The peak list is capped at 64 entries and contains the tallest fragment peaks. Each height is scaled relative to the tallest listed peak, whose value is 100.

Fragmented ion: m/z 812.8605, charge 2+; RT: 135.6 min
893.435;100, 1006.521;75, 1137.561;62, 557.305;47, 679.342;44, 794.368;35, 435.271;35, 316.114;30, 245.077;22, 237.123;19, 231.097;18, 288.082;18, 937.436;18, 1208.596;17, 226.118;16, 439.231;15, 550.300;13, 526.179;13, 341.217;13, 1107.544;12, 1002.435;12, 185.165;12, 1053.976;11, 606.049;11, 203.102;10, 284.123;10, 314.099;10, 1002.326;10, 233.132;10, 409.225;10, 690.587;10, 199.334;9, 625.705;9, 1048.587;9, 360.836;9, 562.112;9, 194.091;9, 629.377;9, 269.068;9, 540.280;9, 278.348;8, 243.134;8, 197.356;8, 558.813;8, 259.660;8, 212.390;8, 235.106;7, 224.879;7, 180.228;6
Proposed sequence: GDDEAMIVDEDFLR
Match confidence: 0.99
Modifications: none | Calculated monoisotopic mass: 1623.7087 Da | Error: -1.4 ppm | Matched intensity: 51% | Backbone bonds with an ion: 9 of 13 | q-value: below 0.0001 | Organism: Chlorobaculum tepidum
Fragment ions:
245.077,int(DE)
288.082,b3
316.114,int(DEA)
435.271,y3
550.300,y4
679.342,y5
794.368,y6
893.435,y7
1006.521,y8
1137.561,y9
1208.596,y10

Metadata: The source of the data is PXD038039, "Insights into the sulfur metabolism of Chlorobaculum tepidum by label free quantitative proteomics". This one is from Chlorobaculum tepidum TLS. Sample details: material: whole cell lysate; time: 20 hours post incubation. Protein digestion was performed with trypsin. The method of fragmentation was HCD.